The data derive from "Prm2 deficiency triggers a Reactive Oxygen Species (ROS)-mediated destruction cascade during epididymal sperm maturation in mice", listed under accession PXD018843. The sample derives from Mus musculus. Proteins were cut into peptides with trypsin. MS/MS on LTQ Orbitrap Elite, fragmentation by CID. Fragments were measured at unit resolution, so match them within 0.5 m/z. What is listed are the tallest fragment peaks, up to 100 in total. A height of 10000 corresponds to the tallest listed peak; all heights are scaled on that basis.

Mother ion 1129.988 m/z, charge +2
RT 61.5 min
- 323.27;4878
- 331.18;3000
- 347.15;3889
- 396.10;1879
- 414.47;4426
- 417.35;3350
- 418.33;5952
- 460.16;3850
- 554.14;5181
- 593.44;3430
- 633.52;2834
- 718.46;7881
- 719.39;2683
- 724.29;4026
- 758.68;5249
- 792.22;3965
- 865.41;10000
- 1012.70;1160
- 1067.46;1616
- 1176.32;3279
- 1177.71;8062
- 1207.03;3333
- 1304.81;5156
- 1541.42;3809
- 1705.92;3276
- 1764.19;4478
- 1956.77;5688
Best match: DAYFGPASM[Oxidation]QYFFGEDLER
Conf.: 90%
Bonds covered: 5 of 18; Measured neutral mass: 2257.961 Da
Marked peaks:
417.35	y3
554.14	b5
633.52	b6-H2O
718.46	y6
719.39	y6 13C
865.41	y7
1012.70	y8
1067.46	b10-NH3
1705.92	y14